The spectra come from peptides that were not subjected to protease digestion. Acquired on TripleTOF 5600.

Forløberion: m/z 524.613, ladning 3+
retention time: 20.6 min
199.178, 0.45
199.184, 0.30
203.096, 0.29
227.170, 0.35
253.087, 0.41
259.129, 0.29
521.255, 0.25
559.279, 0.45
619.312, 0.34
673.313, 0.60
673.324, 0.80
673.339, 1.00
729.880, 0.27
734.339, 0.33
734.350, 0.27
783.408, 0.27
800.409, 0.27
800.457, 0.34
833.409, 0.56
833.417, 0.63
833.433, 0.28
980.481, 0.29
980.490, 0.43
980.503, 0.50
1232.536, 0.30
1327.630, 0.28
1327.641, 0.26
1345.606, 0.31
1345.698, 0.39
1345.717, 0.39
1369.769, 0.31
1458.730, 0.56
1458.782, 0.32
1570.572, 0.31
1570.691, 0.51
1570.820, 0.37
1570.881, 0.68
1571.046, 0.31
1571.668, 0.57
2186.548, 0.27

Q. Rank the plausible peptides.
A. IIIDHFVDRPYPS
ID confidence: 99%

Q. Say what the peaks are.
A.
619.312  y5
734.350  y6 +D
833.417  y7 +V
980.481  y8 +F
559.279  y9²⁺ +H
673.324  y11²⁺ +ID
1458.730  y12 +I
729.880  y12²⁺
1327.641  y11-H2O
199.178  a2

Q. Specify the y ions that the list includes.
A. y5, y6, y7, y8, y9, y11 and y12.

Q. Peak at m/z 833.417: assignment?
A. It is y7 at m/z 833.417: the last 7 residues (VDRPYPS), charge 1+.

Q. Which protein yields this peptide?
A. Autophagy-related protein 13 (ATG13, O75143), residues 210 to 222.